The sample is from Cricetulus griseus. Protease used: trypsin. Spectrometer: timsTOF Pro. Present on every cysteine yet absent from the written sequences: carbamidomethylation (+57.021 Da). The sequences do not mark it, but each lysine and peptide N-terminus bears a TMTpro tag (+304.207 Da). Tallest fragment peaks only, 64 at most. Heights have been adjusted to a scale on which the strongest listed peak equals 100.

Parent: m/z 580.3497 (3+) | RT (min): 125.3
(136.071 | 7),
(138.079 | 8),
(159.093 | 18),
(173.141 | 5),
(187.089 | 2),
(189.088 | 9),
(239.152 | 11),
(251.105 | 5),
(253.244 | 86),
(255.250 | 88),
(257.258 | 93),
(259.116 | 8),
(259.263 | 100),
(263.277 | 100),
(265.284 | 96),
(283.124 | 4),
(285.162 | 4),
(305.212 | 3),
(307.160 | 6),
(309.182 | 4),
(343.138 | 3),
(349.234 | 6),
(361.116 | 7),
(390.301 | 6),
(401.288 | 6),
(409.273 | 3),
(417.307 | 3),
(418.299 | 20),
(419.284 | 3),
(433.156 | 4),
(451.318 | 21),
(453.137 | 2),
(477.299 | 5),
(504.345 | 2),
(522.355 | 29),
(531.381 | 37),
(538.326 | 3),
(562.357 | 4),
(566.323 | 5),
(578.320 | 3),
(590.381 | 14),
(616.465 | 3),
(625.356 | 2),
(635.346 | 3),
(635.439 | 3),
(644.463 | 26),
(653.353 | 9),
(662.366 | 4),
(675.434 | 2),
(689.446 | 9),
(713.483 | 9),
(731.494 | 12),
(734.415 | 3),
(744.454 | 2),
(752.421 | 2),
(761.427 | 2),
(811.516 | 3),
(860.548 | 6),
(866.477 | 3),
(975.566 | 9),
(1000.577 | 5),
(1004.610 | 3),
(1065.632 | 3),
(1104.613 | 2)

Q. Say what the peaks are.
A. [(451.318, "y1 +K"), (522.355, "y2 +A"), (635.439, "y3 +I"), (418.299, "b1 +L"), (531.381, "b2 +L"), (644.463, "b3 +L"), (731.494, "b4 +S"), (860.548, "b5 +E"), (975.566, "b6 +D"), (1104.613, "b7 +E"), (504.345, "y2-18"), (713.483, "b4-18"), (390.301, "a1"), (616.465, "a3"), (305.212, "cleaved tag")]

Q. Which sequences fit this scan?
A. {"LLLSEDEIAK": 0.99}

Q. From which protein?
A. Phosphopantothenate--cysteine ligase (Ppcs, G3IEX5), residues 278 to 287.

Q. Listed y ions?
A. y1, y2 and y3.

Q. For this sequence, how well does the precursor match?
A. Compared with the calculated m/z (580.3531), the error amounts to -5.8 ppm.

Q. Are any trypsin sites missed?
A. None present.